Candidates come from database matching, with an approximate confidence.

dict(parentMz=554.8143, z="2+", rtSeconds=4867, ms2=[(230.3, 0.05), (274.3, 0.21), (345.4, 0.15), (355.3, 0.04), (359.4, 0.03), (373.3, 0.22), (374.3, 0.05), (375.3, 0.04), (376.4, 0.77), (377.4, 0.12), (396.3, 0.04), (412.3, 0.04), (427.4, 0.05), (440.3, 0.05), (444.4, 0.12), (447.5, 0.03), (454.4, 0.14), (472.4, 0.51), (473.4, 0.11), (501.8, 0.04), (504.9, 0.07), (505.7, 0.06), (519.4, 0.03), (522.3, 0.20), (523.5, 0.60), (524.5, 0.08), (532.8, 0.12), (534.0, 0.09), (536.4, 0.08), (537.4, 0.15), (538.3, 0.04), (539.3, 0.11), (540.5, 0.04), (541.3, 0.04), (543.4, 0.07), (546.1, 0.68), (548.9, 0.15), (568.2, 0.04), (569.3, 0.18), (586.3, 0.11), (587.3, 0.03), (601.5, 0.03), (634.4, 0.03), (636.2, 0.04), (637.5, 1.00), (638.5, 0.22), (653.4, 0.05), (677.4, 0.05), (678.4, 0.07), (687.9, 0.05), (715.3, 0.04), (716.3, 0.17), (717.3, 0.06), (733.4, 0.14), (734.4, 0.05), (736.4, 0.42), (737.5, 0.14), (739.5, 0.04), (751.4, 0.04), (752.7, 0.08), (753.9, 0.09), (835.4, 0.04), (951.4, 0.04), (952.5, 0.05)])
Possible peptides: {"TGDVVNFK[TMT6plex]": 0.99}
Modified residues: a TMT 6/10/11-plex tag on K8 | Calculated mass: 1107.6127 Da | Intensity explained: 65% | Cleavages seen: 5 of 7 | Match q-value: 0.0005 | Taxon: Mus musculus | Residues whose order the peaks leave open: T1-D3
Interpreted peaks: 274.3 [b3] | 355.3 [b4-18] | 359.4 [y1-17] | 373.3 [b4] | 374.3 [b4 M+1] | 376.4 [y1] | 377.4 [y1 M+1] | 454.4 [b5-18] | 472.4 [b5] | 473.4 [b5 M+1] | 523.5 [y2] | 524.5 [y2 M+1] | 546.1 [prec-18^2] | 586.3 [b6] | 587.3 [b6 M+1] | 637.5 [y3] | 638.5 [y3 M+1] | 733.4 [b7] | 734.4 [b7 M+1] | 736.4 [y4] | 737.5 [y4 M+1]

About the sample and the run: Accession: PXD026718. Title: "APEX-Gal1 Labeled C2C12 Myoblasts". The specimen is from Mus musculus. Recorded for this sample: strain: C2C12; material: myoblast cells; treatment: APEX-galectin-1 proximity labeling; extract: streptavidin enrichment of biotinylated proteins. Enzymatic digestion was performed using trypsin. Fragmentation: CID; instrument: Orbitrap Fusion. MS2 resolution: low (0.5 m/z tolerance).